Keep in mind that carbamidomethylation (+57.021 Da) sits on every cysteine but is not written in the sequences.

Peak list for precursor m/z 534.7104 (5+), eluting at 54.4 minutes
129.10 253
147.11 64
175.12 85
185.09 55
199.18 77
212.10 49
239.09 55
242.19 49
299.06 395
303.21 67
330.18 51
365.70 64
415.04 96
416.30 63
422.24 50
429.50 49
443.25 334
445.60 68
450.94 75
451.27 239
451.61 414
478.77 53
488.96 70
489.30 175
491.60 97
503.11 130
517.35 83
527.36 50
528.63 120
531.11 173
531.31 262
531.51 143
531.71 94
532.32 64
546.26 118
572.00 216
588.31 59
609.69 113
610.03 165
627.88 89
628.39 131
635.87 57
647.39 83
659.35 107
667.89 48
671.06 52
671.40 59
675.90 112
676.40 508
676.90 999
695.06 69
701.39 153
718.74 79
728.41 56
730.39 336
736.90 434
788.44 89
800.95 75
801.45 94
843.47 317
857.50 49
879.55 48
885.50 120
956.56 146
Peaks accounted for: y13^2+ 736.90, b6 730.39, b7 843.47, prec-NH3^5+ 531.31, y15^3+ 572.00, prec-H2O^5+ 531.11, y16^3+ M+1 610.03, y12^2+ 701.39, b8 956.56, prec-NH3^5+ M+1 531.51, b4 546.26, y16^3+ 609.69, b5 659.35, y13^3+ 491.60, prec-NH3^5+ M+2 531.71, y14^2+ M+1 801.45, y1 175.12, y4 517.35, y17^3+ 647.39, y14^2+ 800.95, y2 303.21, b6^2+ 365.70, y3 416.30, y11^2+ 635.87, b5^2+ 330.18, b7^2+ 422.24, y15^2+ 857.50
Proposed peptide: PRYELALILKAMQRPETAATLKR
Confidence: 99%
Elemental formula: C119H205N35O32S
Calculated monoisotopic mass: 2668.5211 Da
Precursor error: -2.0 ppm
Explained intensity: 40%
Cleavages seen: 13 of 22
Protein: Small ribosomal subunit protein bS6m (MRPS6, P82932)
Species: Homo sapiens
Order taken from the database: P1-E4, Q13-A19

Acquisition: Sample species: Homo sapiens. The protease used was trypsin. Fragmentation mode: HCD.